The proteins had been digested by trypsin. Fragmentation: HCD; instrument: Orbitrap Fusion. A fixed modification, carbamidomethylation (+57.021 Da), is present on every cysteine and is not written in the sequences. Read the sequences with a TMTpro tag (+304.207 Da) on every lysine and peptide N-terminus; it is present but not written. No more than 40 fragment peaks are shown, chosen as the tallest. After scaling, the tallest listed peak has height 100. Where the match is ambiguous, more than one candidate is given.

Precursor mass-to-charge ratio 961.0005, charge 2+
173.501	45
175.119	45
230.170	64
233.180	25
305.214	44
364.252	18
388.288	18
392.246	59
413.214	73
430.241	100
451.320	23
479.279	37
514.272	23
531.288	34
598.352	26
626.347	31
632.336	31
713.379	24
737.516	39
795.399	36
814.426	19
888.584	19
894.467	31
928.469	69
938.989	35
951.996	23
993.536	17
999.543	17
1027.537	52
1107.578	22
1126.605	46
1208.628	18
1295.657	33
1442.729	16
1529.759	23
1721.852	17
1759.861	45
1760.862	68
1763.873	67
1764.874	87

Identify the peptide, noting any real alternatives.
- SSFSTNVVYTTPGTR 0.99

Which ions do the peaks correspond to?
175.119 y1, 305.214 intact tag, 364.252 a1, 392.246 b1, 413.214 y4-NH3, 430.241 y4, 479.279 b2, 531.288 y5, 598.352 a3, 626.347 b3, 632.336 y6, 713.379 b4, 795.399 y7, 814.426 b5, 894.467 y8, 928.469 b6, 951.996 p-H2O 2+, 993.536 y9, 999.543 a7, 1027.537 b7, 1107.578 y10, 1126.605 b8, 1208.628 y11, 1295.657 y12, 1442.729 y13, 1529.759 y14

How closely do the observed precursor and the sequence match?
Theoretical m/z = 961.0029, thus error = -2.5 ppm.

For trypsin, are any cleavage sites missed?
Zero.

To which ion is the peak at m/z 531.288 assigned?
That's y5 at m/z 531.288, in other words the last 5 residues (TPGTR), charge 1+.

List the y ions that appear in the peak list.
y1, y4, y5, y6, y7, y8, y9, y10, y11, y12, y13 and y14.